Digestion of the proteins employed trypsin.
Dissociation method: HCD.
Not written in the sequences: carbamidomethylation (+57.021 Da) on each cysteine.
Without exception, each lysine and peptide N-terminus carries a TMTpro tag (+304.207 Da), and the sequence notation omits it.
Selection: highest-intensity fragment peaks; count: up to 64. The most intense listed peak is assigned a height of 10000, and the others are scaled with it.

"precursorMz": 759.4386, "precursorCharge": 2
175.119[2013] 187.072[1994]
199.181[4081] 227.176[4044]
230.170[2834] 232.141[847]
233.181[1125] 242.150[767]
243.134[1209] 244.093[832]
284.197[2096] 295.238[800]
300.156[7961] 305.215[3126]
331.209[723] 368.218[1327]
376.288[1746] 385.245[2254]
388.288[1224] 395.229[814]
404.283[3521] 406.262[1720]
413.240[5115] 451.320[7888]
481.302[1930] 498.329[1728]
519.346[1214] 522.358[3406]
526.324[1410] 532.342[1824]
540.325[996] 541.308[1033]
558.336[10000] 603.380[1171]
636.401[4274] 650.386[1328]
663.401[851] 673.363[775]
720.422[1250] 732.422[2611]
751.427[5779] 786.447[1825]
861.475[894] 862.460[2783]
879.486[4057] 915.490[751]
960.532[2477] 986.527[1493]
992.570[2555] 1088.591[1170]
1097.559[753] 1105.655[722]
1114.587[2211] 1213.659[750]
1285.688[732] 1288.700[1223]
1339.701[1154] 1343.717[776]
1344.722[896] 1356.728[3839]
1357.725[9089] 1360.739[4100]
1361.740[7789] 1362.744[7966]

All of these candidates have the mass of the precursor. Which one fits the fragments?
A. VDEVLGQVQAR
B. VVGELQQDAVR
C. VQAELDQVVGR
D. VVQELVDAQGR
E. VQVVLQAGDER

Candidate C. Matches (b and y ions) = 3 for A, 3 for B, 15 for C, 4 for D and 5 for E.

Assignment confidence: 99%
Annotated peaks:
  175.119 y1
  232.141 y2
  331.209 y3
  558.336 y5
  673.363 y6
  786.447 y7
  915.490 y8
  986.527 y9
  1114.587 y10
  404.283 b1
  532.342 b2
  603.380 b3
  732.422 b4
  960.532 b6
  1088.591 b7
  541.308 y5-NH3
  1097.559 y10-NH3
  376.288 a1
  305.215 cleaved tag